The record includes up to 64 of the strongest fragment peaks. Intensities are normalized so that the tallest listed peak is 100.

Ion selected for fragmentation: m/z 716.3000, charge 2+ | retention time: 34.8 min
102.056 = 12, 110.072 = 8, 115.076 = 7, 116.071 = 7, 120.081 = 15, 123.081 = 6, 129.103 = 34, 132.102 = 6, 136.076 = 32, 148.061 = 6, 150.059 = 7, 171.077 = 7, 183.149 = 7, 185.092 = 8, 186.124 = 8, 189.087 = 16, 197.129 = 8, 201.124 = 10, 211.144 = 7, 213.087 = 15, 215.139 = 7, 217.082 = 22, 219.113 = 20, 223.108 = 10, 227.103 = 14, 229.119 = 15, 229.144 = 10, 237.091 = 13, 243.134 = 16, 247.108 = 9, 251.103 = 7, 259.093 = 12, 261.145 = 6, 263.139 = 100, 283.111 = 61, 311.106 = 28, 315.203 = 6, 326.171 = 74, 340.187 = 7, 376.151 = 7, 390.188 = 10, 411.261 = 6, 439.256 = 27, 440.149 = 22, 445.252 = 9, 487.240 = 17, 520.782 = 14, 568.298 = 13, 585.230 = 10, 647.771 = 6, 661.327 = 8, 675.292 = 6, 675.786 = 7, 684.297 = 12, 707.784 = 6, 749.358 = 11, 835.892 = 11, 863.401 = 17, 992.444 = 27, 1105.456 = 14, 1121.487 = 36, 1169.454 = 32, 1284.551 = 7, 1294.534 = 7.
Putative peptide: M[+15.9949]YEENSRENPF
Confidence in the match: secure, 99%
Modified residues: oxidation on M1
Error: +5.7 ppm
Bonds covered: 6 of 10
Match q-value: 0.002
From protein: Secretogranin-2 (Scg2, Q03517)
Position in protein: 171-181
Species: Mus musculus
Annotated peaks:
102.056 = 12 immonium E, 110.072 = 8 unknown, 115.076 = 7 unknown, 116.071 = 7 unknown, 120.081 = 15 immonium F, 123.081 = 6 unknown, 129.103 = 34 unknown, 132.102 = 6 unknown, 136.076 = 32 immonium Y, 148.061 = 6 unknown, 150.059 = 7 unknown, 171.077 = 7 unknown, 183.149 = 7 unknown, 185.092 = 8 unknown, 186.124 = 8 unknown, 189.087 = 16 unknown, 197.129 = 8 unknown, 201.124 = 10 unknown, 211.144 = 7 unknown, 213.087 = 15 unknown, 215.139 = 7 unknown, 217.082 = 22 unknown, 219.113 = 20 unknown, 223.108 = 10 unknown, 227.103 = 14 unknown, 229.119 = 15 unknown, 229.144 = 10 unknown, 237.091 = 13 unknown, 243.134 = 16 unknown, 247.108 = 9 b2-CH4SO, 251.103 = 7 unknown, 259.093 = 12 int(EE), 261.145 = 6 unknown, 263.139 = 100 y2, 283.111 = 61 a2, 311.106 = 28 b2, 315.203 = 6 unknown, 326.171 = 74 unknown, 340.187 = 7 unknown, 376.151 = 7 b3-CH4SO, 390.188 = 10 unknown, 411.261 = 6 unknown, 439.256 = 27 unknown, 440.149 = 22 b3, 445.252 = 9 unknown, 487.240 = 17 unknown, 520.782 = 14 unknown, 568.298 = 13 unknown, 585.230 = 10 b9^2, 647.771 = 6 unknown, 661.327 = 8 unknown, 675.292 = 6 unknown, 675.786 = 7 unknown, 684.297 = 12 p-CH4SO^2, 707.784 = 6 p-NH3^2, 749.358 = 11 y6, 835.892 = 11 unknown, 863.401 = 17 y7, 992.444 = 27 y8, 1105.456 = 14 b9-CH4SO, 1121.487 = 36 y9, 1169.454 = 32 b9, 1284.551 = 7 y10, 1294.534 = 7 unknown.

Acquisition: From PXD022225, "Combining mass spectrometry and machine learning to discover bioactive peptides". Sample species: Mus musculus. Experimental condition: material: brain; strain: C57BL/KS; genotype: Lepr db/+; health: lean control; time: age 15 weeks. Prep note: protease digestion skipped. Fragmentation used: HCD.